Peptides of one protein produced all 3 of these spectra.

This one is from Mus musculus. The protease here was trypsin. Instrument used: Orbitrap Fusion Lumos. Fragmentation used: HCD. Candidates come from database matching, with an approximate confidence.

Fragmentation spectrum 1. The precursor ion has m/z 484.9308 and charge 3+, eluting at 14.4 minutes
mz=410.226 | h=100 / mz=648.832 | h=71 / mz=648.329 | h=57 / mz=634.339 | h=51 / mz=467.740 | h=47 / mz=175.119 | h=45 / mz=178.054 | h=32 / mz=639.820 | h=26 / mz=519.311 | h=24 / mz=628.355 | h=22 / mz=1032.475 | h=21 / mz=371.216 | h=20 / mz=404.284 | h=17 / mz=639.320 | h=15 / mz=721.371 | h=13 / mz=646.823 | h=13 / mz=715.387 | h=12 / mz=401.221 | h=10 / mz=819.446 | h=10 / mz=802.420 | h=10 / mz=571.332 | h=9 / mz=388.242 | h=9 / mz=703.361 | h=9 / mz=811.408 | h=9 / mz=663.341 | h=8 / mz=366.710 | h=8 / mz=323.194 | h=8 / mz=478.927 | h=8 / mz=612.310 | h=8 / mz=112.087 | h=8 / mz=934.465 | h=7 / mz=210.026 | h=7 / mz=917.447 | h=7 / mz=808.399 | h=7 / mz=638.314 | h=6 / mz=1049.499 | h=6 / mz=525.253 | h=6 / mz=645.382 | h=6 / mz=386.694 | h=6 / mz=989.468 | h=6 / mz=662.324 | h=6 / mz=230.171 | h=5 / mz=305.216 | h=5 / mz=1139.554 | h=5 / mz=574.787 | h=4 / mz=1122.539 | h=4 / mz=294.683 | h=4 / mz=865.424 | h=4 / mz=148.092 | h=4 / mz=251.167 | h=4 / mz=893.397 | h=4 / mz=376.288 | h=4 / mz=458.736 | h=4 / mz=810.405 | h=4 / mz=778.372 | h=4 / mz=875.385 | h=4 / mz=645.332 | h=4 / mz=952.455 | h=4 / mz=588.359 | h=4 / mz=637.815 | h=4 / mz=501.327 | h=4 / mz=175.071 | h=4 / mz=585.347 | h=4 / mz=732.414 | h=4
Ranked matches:
  [+304.2071]-VDDSSGSIGRR	very high, 99%
Marked peaks: 112.087 immonium R-NH3 | 175.071 SS internal | 175.119 y1 | 251.167 y4²⁺ | 294.683 y5²⁺ | 305.216 tag ion | 323.194 y6²⁺ | 366.710 y7²⁺ | 371.216 y3-NH3 | 376.288 a1 | 388.242 y3 | 401.221 y8-H2O²⁺ | 404.284 b1 | 410.226 y8²⁺ | 458.736 y9-H2O²⁺ | 467.740 y9²⁺ | 478.927 prec-H2O³⁺ | 501.327 y4 | 519.311 b2 | 525.253 y10²⁺ | 571.332 y5-NH3 | 588.359 y5 | 628.355 y6-NH3 | 634.339 b3 | 645.382 y6 | 703.361 b4-H2O | 715.387 y7-NH3 | 721.371 b4 | 732.414 y7 | 802.420 y8-NH3 | 808.399 b5 | 819.446 y8 | 865.424 b6 | 917.447 y9-NH3 | 934.465 y9 | 952.455 b7 | 1032.475 y10-NH3 | 1049.499 y10

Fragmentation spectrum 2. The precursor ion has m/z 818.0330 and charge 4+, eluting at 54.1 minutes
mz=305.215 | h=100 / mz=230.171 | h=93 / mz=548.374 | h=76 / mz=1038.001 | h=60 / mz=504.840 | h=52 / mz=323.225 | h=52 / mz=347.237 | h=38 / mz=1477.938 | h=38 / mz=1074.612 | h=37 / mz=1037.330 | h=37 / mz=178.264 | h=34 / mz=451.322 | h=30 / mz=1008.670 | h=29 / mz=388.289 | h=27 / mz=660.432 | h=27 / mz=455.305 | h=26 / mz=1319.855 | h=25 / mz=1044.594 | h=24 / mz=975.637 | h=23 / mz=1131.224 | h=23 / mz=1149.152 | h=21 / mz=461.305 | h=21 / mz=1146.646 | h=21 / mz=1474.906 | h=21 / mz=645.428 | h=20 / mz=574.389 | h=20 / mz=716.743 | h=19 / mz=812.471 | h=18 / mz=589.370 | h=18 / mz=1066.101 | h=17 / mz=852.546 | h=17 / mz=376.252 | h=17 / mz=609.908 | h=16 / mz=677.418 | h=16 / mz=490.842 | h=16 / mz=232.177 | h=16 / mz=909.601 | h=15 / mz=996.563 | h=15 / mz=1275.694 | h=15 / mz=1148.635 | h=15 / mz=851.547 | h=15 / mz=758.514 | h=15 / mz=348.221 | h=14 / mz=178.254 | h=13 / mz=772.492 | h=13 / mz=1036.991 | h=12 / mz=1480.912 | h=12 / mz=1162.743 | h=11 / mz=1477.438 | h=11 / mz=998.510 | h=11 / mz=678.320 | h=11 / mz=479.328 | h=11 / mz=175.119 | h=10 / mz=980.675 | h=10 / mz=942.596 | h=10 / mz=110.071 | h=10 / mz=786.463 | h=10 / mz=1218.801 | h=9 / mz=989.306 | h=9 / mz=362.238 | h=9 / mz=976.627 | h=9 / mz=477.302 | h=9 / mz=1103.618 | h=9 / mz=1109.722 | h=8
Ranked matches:
  [+304.2071]-ATK[+304.2071]VPLVAEK[+304.2071]PLK[+304.2071]EPK[+304.2071]	very high, 99%
Marked peaks: 305.215 tag ion | 376.252 b1 | 451.322 y1 | 455.305 b3²⁺ | 477.302 b2 | 504.840 b4²⁺ | 548.374 y2 | 609.908 b6²⁺ | 660.432 y6²⁺ | 677.418 y3 | 772.492 EK[+304.2071]PL internal | 909.601 b3 | 942.596 PLVAEK[+304.2071] internal | 975.637 b10²⁺ | 976.627 y9²⁺ | 980.675 a4 | 1008.670 b4 | 1109.722 y4 | 1131.224 y12²⁺ | 1218.801 b6 | 1319.855 y6

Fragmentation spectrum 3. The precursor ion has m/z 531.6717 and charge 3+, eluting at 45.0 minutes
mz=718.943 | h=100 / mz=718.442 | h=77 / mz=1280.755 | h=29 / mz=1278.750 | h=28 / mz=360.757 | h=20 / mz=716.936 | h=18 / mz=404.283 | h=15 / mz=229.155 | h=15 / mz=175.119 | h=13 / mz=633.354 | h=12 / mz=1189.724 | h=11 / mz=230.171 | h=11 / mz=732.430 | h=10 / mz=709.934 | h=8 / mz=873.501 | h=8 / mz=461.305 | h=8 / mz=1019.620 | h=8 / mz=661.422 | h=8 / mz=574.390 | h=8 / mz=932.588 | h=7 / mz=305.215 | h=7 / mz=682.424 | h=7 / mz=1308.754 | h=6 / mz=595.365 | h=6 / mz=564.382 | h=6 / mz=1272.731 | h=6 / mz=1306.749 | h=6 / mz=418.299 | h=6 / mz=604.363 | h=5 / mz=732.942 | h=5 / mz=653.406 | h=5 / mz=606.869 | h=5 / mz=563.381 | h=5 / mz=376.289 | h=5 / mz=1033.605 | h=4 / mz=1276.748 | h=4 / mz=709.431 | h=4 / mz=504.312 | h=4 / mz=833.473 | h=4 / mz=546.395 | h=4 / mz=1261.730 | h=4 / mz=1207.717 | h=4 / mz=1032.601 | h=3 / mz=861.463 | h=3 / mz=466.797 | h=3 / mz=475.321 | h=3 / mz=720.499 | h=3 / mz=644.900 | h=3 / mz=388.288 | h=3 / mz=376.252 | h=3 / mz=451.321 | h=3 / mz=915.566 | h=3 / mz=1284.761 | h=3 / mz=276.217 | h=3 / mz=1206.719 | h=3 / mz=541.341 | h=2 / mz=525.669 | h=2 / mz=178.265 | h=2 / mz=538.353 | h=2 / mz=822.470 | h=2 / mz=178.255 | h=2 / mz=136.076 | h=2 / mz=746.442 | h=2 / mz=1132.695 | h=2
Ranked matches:
  [+304.2071]-VGISPDK[+304.2071]LR	very high, 99%
Marked peaks: 175.119 y1 | 305.215 tag ion | 360.757 y3²⁺ | 376.289 a1 | 404.283 b1 | 461.305 b2 | 466.797 y5²⁺ | 525.669 prec-H2O³⁺ | 546.395 a3 | 574.390 b3 | 595.365 y8²⁺ | 653.406 b7²⁺ | 661.422 b4 | 873.501 b6 | 915.566 y5-NH3 | 932.588 y5 | 1019.620 y6 | 1132.695 y7 | 1189.724 y8

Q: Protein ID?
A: Glycine--tRNA ligase (Gars1, Q9CZD3).

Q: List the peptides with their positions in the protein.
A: VGISPDKLR (410-418), ATKVPLVAEKPLKEPK (465-480), VDDSSGSIGRR (637-647).

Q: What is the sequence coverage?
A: They cover 36 of 729 residues (5%).